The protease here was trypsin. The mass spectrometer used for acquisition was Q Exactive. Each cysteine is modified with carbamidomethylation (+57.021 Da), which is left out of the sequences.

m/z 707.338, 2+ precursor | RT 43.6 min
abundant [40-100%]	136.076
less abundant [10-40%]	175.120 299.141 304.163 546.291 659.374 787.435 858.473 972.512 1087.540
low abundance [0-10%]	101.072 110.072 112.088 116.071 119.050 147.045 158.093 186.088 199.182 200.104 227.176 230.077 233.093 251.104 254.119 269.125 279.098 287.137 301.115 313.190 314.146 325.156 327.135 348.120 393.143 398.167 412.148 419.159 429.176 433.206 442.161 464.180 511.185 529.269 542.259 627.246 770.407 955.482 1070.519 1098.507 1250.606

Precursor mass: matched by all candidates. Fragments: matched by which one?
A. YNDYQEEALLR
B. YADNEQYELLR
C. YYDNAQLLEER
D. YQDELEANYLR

C

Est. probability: 0.99
What each peak is: imm. Q at 101.072; imm. R-NH3 at 112.088; imm. Y at 136.076; y1-NH3 at 158.093; y1 at 175.120; int(NA) at 186.088; int(LL-CO) at 199.182; int(AQ) at 200.104; int(LL) at 227.176; int(DN) at 230.077; int(YD-CO) at 251.104; int(YD) at 279.098; y2-NH3 at 287.137; a2 at 299.141; int(DNA) at 301.115; y2 at 304.163; int(AQL) at 313.190; int(NAQ) at 314.146; b2 at 327.135; int(YDN) at 393.143; int(DNAQ) at 429.176; y3 at 433.206; b3 at 442.161; int(YDNA) at 464.180; y4-NH3 at 529.269; y4 at 546.291; b5 at 627.246; y5 at 659.374; y6-NH3 at 770.407; y6 at 787.435; y7 at 858.473; y8-NH3 at 955.482; y8 at 972.512; y9-NH3 at 1070.519; y9 at 1087.540; y10 at 1250.606